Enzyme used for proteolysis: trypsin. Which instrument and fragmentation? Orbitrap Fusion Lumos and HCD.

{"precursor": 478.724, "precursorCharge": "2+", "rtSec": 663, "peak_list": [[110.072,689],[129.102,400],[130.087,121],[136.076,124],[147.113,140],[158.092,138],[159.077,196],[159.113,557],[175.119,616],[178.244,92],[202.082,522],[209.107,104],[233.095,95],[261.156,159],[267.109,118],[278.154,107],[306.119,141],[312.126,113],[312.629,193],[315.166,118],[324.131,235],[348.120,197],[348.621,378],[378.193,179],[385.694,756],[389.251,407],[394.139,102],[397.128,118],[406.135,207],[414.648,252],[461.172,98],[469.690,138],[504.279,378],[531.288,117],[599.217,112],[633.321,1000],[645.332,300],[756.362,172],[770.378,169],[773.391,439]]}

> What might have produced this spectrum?
DAHEDTLR, 99%

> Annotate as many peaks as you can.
[(110.072, "Imm-H"), (158.092, "y1-NH3"), (159.077, "a2"), (175.119, "y1"), (267.109, "internal HE"), (306.119, "b3-H2O"), (324.131, "b3"), (385.694, "y6^2+"), (389.251, "y3"), (504.279, "y4"), (633.321, "y5"), (770.378, "y6")]

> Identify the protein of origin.
TatD-related deoxyribonuclease (Moth_0049, Q2RMF1), residues 133 to 140; number of other genes with the same peptide: 1.

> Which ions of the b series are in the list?
b3.

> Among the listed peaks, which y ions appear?
y1, y3, y4, y5 and y6.

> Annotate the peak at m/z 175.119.
At m/z 175.119: y1, corresponding to the last residue (R), charge 1+.